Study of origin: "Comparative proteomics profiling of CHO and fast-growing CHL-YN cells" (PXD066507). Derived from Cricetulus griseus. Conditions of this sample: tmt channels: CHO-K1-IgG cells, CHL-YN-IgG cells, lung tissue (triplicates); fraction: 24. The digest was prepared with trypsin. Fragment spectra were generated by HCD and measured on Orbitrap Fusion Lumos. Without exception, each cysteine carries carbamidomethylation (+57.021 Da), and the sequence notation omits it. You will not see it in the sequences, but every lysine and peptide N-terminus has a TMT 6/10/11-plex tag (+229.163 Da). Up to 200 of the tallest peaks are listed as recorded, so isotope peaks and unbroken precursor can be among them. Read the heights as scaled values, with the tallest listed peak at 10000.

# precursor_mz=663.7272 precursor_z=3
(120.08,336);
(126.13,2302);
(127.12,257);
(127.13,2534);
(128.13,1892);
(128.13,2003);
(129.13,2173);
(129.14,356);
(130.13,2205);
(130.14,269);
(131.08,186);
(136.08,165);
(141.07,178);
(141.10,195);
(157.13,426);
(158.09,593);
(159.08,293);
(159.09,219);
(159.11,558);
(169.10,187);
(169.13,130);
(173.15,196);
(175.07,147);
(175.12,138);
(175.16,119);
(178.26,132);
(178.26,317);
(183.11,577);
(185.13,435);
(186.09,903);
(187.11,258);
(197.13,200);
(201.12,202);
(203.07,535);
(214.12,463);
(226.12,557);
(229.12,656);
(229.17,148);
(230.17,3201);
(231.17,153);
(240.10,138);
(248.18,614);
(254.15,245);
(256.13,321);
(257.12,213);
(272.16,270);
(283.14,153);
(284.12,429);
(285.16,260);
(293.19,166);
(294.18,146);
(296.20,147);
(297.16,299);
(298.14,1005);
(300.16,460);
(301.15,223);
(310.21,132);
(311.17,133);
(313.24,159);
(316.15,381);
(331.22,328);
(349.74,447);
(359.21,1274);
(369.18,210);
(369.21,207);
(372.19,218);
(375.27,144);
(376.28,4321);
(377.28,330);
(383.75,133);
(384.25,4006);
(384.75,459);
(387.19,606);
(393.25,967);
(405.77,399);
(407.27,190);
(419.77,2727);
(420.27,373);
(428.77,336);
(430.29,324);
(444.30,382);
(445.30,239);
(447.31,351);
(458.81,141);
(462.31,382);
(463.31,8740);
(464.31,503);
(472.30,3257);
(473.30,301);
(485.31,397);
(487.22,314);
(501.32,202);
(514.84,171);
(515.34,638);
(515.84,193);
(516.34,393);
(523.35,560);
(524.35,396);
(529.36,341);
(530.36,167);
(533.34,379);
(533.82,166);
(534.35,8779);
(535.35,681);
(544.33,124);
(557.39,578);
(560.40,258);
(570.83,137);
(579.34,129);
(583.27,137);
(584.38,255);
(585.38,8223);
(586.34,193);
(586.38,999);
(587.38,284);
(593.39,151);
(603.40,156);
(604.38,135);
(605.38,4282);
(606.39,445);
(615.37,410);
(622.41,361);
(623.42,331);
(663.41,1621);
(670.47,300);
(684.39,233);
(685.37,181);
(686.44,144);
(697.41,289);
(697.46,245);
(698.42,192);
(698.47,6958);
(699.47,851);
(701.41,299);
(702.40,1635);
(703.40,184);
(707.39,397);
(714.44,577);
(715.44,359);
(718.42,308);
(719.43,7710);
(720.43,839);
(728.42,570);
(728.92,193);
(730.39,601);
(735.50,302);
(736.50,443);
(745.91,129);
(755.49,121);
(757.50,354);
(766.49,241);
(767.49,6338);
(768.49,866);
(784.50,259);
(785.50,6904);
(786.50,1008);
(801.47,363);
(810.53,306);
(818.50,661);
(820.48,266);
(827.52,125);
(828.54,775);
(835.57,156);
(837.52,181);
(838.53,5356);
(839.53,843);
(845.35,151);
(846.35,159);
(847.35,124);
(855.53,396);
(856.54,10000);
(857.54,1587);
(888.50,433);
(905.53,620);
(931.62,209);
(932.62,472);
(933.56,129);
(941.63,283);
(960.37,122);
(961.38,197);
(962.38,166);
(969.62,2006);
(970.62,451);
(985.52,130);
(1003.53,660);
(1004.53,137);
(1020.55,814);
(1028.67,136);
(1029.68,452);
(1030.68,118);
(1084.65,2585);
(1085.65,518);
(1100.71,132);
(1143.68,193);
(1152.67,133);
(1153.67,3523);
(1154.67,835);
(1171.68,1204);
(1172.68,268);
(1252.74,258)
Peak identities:
376.28,y1 +K
463.31,y2 +S
534.35,y3 +A
605.38,y4 +A
719.43,y5 +N
818.50,y6 +V
905.53,y7 +S
1020.55,y8 +D
359.21,b1 +E
472.30,b2 +L
585.38,b3 +L
698.47,b4 +L
785.50,b5 +S
856.54,b6 +A
969.62,b7 +I
1084.65,b8 +D
1171.68,b9 +S
445.30,y2-H2O
516.34,y3-H2O
587.38,y4-H2O
701.41,y5-H2O
702.40,y5-NH3
801.47,y6-NH3
888.50,y7-NH3
1003.53,y8-NH3
767.49,b5-H2O
838.53,b6-H2O
1153.67,b9-H2O
1252.74,b10-H2O
331.22,a1
444.30,a2
557.39,a3
670.47,a4
757.50,a5
828.54,a6
941.63,a7
1143.68,a9
131.08,SA-CO internal
141.07,SA-H2O internal
157.13,AI-CO internal
158.09,NA-CO internal
159.08,SA internal
159.11,SV-CO internal
169.10,SV-H2O internal
175.07,DS-CO internal
183.11,LS-H2O internal
185.13,AI internal
186.09,NA internal
187.11,SV internal
201.12,LS internal
203.07,DS internal
214.12,VN internal
229.12,ID internal
254.15,LSA-H2O internal
257.12,NAA internal
272.16,LSA internal
283.14,SVN-H2O internal
285.16,VNA internal
298.14,IDS-H2O internal
300.16,AID internal
301.15,SVN internal
316.15,IDS internal
372.19,SVNA internal
387.19,SAID internal
230.17,whole tag
126.13,reporter ion
127.12,reporter ion
127.13,reporter ion
128.13,reporter ion
128.13,reporter ion
129.13,reporter ion
129.14,reporter ion
130.13,reporter ion
130.14,reporter ion
231.17,whole tag iso1
377.28,y1 iso1
464.31,y2 iso1
473.30,b2 iso1
535.35,y3 iso1
586.38,b3 iso1
606.39,y4 iso1
699.47,b4 iso1
703.40,y5-NH3 iso1
720.43,y5 iso1
768.49,b5-H2O iso1
786.50,b5 iso1
839.53,b6-H2O iso1
857.54,b6 iso1
970.62,b7 iso1
1004.53,y8-NH3 iso1
1085.65,b8 iso1
1154.67,b9-H2O iso1
1172.68,b9 iso1
Top hit: ELLLSAIDSVNAASK (confident)
Modifications: only the fixed ones
Elemental formula: C82[13C]8H155N19[15N]2O28
Calculated mass: 1988.1560 Da
Precursor mass error: +1.9 ppm
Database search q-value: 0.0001
Source protein: Nucleolar protein 1 (Nop2, G3GUM9)
Taxon: Cricetulus griseus
Precursor neutral mass: 1988.160 Da
Order not fixed by the main ion series: none
Probable second peptide in the scan: TVVGQITVDMMYGGMR (3+, m/z 663.01): y1 175.12, b2 430.29, b3 529.36, y5 583.27, b5 714.44, b6 827.52, y7 845.35, y8 960.37